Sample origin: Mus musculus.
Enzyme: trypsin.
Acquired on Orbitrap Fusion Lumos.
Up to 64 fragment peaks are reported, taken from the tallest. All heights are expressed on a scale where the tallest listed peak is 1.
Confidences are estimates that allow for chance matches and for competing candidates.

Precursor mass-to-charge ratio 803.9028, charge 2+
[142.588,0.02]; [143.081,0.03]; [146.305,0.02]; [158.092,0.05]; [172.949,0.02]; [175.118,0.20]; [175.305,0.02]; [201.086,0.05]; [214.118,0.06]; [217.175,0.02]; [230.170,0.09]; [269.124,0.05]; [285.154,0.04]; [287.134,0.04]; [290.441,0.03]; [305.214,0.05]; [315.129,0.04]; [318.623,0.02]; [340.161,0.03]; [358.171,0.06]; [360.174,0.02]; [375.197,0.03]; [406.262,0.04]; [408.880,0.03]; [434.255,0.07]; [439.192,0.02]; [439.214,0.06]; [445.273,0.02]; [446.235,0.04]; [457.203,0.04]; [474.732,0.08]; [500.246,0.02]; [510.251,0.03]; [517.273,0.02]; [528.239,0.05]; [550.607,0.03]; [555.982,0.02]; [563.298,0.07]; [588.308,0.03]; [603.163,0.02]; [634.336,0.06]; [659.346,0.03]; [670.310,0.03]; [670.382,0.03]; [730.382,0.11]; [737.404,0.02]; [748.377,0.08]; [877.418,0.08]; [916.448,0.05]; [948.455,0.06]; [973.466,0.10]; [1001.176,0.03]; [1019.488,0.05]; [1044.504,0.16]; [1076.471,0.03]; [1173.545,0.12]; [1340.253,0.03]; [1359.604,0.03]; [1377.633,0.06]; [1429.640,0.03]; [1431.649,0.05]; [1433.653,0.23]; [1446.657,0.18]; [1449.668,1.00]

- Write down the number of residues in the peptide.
  14 amino acid residues.

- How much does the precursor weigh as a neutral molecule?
  1605.791 Da, obtained as 2 × (m/z − 1.00728).

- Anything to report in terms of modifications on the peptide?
  Yes, record a TMTpro tag on the N-terminus.

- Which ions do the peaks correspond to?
  175.118 y1, 375.197 y3, 446.235 y4, 517.273 y5, 588.308 y6, 659.346 y7, 730.382 y8, 916.448 y10, 973.466 y11, 1044.504 y12, 1173.545 y13, 434.255 b1, 563.298 b2, 634.336 b3, 748.377 b5, 877.418 b6, 948.455 b7, 1019.488 b8, 158.092 y1-NH3, 287.134 y2-NH3, 358.171 y3-NH3, 500.246 y5-NH3, 406.262 a1, 214.118 int(AAA), 285.154 int(AAAA), 315.129 int(EAGG), 305.214 cleaved tag

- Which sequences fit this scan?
  [TMTpro]-EEAGGEAAAAAAER
Match probability: 0.99

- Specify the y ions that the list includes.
  y1, y3, y4, y5, y6, y7, y8, y10, y11, y12 and y13.